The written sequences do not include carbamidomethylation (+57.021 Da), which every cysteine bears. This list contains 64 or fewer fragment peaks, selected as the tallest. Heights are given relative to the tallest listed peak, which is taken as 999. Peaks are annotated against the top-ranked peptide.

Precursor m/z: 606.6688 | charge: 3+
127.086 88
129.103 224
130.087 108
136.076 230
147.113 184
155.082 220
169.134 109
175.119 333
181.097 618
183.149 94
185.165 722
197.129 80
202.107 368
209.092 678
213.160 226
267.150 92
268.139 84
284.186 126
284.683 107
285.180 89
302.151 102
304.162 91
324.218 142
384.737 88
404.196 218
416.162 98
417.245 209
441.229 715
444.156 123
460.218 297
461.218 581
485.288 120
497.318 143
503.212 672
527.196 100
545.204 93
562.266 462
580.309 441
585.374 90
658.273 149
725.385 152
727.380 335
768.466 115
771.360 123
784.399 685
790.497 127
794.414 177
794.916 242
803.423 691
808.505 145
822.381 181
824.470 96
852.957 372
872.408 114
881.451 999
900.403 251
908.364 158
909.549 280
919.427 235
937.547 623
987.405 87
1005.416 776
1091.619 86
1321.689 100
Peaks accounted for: 175.12 (y1 +R), 304.16 (y2 +E), 417.25 (y3 +L), 580.31 (y4 +Y), 727.38 (y5 +F), 784.40 (y6 +G), 881.45 (y7 +P), 441.23 (y7^2+), 1321.69 (y11), 803.42 (y13^2+ +QR), 852.96 (y14^2+ +V), 213.16 (b2 +IV), 497.32 (b4 +QR), 808.51 (b7 +PIT), 937.55 (b8 +E), 1091.62 (b10 +PG), 794.41 (y13-H2O^2+), 794.92 (y13-NH3^2+), 790.50 (b7-H2O), 185.17 (a2), 909.55 (a8), 127.09 (int PG-CO), 155.08 (int PG), 302.15 (int PGF), 136.08 (immonium Y)
Candidates, best first:
- IVQRPITEPGFYLER | 0.99
Elemental formula: C84H132N22O23
Theoretical neutral mass: 1816.9836 Da
Precursor error: +0.6 ppm
Matched intensity: 50%
Backbone bonds with an ion: 11 of 14
Observed mass: 1816.985 Da
Order not fixed by the main ion series: Q3-R4, P5-T7

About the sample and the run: Source organism: Ectocarpus siliculosus. Recorded for this sample: strain: Ec32; material: histones from isolated nuclei; extract: acid-extracted histones, SDS-PAGE gel band, protease digest. The digesting enzyme was trypsin. The peptide ions were fragmented by HCD; the mass spectrometer was Q Exactive HF-X.